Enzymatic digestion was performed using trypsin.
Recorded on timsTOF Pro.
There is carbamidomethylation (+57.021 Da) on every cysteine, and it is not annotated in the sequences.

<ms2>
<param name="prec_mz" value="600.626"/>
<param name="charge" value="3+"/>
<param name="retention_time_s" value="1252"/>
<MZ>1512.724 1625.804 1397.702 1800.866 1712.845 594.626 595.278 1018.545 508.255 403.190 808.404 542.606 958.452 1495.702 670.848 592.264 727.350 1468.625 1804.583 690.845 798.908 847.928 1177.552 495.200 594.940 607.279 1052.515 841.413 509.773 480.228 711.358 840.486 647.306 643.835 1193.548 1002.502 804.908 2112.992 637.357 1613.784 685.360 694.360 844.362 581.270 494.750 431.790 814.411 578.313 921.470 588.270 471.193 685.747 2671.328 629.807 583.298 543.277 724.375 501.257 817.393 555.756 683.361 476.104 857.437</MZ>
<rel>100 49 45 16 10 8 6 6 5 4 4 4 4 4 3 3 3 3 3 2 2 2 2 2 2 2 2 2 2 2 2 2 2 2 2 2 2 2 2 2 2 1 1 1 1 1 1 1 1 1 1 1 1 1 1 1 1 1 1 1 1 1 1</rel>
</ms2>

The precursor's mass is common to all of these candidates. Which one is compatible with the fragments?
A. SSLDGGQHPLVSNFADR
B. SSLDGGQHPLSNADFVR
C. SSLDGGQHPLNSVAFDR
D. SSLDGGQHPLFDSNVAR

(C)
Matched ions (b and y): 11 for A, 11 for B, 13 for C and 10 for D.

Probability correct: 0.99
Peak identities: 508.255 y4 | 694.360 y6 | 808.404 y7 | 921.470 y8 | 1018.545 y9 | 509.773 y9^2 | 578.313 y10^2 | 670.848 y12^2 | 1397.702 y13 | 1512.724 y14 | 1625.804 y15 | 542.606 y15^3 | 1712.845 y16 | 403.190 b4 | 1193.548 b12 | 501.257 y9-17^2 | 690.845 y13-17^2 | 1495.702 y14-17 | 804.908 y15-17^2 | 847.928 y16-18^2 | 588.270 b12-18^2 | 594.626 precursor-18^3 | 594.940 precursor-17^3